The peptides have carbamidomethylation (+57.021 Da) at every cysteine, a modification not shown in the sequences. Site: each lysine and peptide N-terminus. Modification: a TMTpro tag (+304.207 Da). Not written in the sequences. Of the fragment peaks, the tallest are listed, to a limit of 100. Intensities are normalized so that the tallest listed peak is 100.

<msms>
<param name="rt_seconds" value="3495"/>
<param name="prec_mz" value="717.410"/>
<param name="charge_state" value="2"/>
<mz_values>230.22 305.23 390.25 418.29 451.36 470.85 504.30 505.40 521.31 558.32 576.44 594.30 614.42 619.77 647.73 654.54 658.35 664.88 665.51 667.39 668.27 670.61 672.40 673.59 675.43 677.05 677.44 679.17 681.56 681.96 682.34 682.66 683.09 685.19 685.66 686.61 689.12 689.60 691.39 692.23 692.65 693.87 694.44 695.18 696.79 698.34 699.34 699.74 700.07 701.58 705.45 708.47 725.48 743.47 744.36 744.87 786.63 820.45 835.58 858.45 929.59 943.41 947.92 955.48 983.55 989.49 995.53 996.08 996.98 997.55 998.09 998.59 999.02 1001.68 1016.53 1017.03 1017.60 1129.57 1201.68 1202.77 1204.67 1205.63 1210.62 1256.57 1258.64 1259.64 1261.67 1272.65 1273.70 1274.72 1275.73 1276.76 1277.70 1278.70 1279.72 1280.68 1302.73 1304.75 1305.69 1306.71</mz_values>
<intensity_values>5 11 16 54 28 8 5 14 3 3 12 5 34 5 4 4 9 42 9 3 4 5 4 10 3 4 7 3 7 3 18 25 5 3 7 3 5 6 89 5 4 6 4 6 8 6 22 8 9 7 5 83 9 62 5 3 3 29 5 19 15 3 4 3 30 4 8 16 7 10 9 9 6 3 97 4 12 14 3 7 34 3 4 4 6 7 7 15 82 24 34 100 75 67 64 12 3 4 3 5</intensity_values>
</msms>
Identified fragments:
- 390.25: a1
- 418.29: b1
- 451.36: y1
- 505.40: b2
- 558.32: b3-18
- 576.44: b3
- 614.42: y2
- 691.39: b4
- 692.23: b4 13C
- 708.47: precursor-18^2
- 725.48: y3-18
- 743.47: y3
- 744.36: y3 13C
- 820.45: b5
- 858.45: y4
- 929.59: y5
- 955.48: a6
- 983.55: b6
- 1016.53: y6
Hits: {"ISADEYK": "99%"}
Modified residues: only the fixed ones
Formula: C52[13C]14H106N10[15N]4O20
Theoretical neutral mass: 1432.8059 Da
Cleavages seen: 6 of 6
From protein: Cytochrome bc1 complex Rieske iron-sulfur subunit (KY5_1883c, A0A291Q583)
Protein's organism: Streptomyces formicae
Precursor neutral mass: 1432.805 Da

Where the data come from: The sample derives from Streptomyces formicae. Sample conditions: material: whole-cell biomass; medium: SFM agar; time: 5 days growth. Protease: trypsin. Acquisition: CID on Orbitrap Eclipse. Fragment m/z values are accurate only to about 0.5.